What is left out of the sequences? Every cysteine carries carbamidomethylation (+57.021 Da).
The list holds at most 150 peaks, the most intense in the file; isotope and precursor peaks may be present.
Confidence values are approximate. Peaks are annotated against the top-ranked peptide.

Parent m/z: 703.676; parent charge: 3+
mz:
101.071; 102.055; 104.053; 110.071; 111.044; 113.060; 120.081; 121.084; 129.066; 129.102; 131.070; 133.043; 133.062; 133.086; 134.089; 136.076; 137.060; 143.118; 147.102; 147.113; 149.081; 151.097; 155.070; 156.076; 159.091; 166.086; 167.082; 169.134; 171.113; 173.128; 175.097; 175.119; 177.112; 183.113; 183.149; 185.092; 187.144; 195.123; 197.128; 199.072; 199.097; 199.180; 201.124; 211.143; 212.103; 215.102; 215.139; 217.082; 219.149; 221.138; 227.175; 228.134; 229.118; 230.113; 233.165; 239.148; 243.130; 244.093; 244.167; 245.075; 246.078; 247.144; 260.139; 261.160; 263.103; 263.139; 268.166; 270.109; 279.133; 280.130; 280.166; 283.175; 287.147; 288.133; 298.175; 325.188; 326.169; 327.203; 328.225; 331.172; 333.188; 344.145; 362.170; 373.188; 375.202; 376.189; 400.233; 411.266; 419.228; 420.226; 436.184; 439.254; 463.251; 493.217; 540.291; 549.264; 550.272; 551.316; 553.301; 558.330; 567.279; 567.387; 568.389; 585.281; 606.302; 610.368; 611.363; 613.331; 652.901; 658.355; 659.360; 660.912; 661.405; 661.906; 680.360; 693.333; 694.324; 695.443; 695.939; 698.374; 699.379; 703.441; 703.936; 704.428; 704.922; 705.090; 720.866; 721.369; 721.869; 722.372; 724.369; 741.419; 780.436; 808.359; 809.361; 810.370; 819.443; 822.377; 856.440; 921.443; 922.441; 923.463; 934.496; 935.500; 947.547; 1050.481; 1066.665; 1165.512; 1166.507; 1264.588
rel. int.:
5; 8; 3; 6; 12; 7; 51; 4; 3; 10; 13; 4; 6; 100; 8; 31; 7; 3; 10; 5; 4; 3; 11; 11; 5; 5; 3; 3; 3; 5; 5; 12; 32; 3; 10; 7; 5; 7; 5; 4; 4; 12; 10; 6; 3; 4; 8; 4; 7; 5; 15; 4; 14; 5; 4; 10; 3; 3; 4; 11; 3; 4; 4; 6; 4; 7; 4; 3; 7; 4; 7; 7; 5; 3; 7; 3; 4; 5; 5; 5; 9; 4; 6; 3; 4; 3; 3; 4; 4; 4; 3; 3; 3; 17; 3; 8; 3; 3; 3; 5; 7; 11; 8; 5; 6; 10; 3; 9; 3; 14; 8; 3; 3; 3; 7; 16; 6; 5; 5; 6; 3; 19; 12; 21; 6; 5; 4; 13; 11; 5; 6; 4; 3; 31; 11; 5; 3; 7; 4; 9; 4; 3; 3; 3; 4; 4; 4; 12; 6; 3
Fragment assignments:
m/z 175.119: y1 +R
m/z 333.188: y3 +GT
m/z 493.217: y4 +C
m/z 606.302: y5 +L
m/z 693.333: y6 +S
m/z 808.359: y7 +D
m/z 921.443: y8 +I
m/z 1050.481: y9 +E
m/z 1165.512: y10 +D
m/z 1264.588: y11 +V
m/z 217.082: b2 +ES
m/z 585.281: b6
m/z 698.374: b7 +I
m/z 199.072: b2-H2O
m/z 270.109: b3-H2O
m/z 567.279: b6-H2O
m/z 680.360: b7-H2O
m/z 102.055: a1
m/z 280.166: internal PSI-H2O
m/z 298.175: internal PSI
m/z 344.145: internal VDE
m/z 362.170: internal FVD
m/z 558.330: internal PSIIF
m/z 120.081: imm(F)
m/z 133.043: imm(C(cam))
m/z 121.084: imm(F) 13C
m/z 699.379: b7 13C
m/z 809.361: y7 13C
m/z 810.370: y7 13C2
m/z 922.441: y8 13C
m/z 1166.507: y10 13C
Rank 1: ESAPSIIFVDEIDSLCGTR [high]
Mods: only the fixed ones; Formula: C90H145N23O33S; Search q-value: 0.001; From protein: Protein SUPPRESSOR OF K(+) TRANSPORT GROWTH DEFECT 1 (SKD1, Q9ZNT0); Measured neutral mass: 2108.006 Da; Order not shown by the fragments: E1-S2, A3-I6, G17-T18

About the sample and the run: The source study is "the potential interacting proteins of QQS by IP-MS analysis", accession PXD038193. This sample is of Arabidopsis thaliana origin. Conditions of this sample: material: anthers; time: flower stage 12-15; genotype: QQS overexpression (35S:QQS-Flag); extract: anti-FLAG immunoprecipitation. The digest was prepared with trypsin. Tandem mass spectra were obtained on LTQ by means of HCD fragmentation.